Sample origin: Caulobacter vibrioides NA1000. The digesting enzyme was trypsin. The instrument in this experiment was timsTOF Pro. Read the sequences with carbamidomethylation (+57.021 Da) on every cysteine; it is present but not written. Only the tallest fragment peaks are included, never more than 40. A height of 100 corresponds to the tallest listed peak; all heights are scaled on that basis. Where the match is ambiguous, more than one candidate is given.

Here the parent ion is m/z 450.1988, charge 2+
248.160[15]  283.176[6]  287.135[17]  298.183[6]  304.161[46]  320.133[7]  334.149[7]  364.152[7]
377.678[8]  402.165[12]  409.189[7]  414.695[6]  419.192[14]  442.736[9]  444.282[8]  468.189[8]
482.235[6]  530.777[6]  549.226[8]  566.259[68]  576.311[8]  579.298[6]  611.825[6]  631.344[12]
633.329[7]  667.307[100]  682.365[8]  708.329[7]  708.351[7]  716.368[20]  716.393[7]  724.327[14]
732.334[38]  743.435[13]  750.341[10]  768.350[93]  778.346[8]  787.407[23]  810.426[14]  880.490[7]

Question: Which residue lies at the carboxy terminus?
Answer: It is arginine (R).

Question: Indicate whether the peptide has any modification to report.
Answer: No modification to report.

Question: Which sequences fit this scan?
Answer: MTTFDER
Estimated probability: 0.99
Lower-ranked matches: n/a

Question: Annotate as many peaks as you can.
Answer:
304.161  y2
419.192  y3
566.259  y4
667.307  y5
768.350  y6
334.149  b3
287.135  y2-NH3
402.165  y3-NH3
549.226  y4-NH3
750.341  y6-H2O
364.152  int(TFD)

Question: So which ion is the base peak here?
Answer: The signal at m/z 667.307 is annotated y5: the last 5 residues (TFDER), charge 1+.

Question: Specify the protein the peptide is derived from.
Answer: DUF1476 domain-containing protein (CCNA_02575, A0A0H3CAW0), residues 1 to 7.

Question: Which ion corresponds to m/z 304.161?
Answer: That's y2 at m/z 304.161, in other words the last 2 residues (ER), charge 1+.

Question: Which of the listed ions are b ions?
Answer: b3.